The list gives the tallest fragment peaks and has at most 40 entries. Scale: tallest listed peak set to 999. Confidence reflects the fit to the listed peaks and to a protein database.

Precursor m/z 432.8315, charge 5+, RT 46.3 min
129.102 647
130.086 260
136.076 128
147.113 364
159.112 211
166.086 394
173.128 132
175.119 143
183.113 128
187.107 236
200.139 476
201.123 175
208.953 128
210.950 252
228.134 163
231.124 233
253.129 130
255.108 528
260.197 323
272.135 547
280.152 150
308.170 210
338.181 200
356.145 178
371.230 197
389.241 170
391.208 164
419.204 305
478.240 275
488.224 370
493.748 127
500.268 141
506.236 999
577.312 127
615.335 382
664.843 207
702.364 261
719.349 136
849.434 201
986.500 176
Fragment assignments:
129.102 → y1-H2O
130.086 → y1-NH3
147.113 → y1
159.112 → int SV-CO
187.107 → int SV
200.139 → int NL-CO
228.134 → int NL
255.108 → b2-NH3
260.197 → y2
272.135 → b2
308.170 → y5^2
356.145 → int PEE
371.230 → y3-H2O
389.241 → y3
391.208 → a3
419.204 → b3
478.240 → a4
488.224 → b4-H2O
493.748 → y8^2
500.268 → y4-H2O
506.236 → b4
615.335 → y5
664.843 → y11^2
702.364 → y6
719.349 → b6
849.434 → y7
986.500 → y8
Shortlist: {"DRFSVNLDVKHFSPEELK": "99%"}
PTMs: none; Precursor error: +9.2 ppm; Backbone bonds with an ion: 12 of 17; Source protein: Alpha-crystallin B chain (CRYAB, P02511); Residues: 73-90

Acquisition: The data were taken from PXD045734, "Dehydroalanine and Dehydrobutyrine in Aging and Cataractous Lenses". The sample originates from Homo sapiens. The study quantifies dehydroalanine and dehydrobutyrine modifications on human lens proteins as a function of donor age and age-related nuclear cataract. Lenses from donors of different age groups, with or without cataract, were dissected into regions and fractionated by solubility before label-free proteomics. The digesting enzyme was trypsin. Which instrument and fragmentation? Q Exactive and HCD.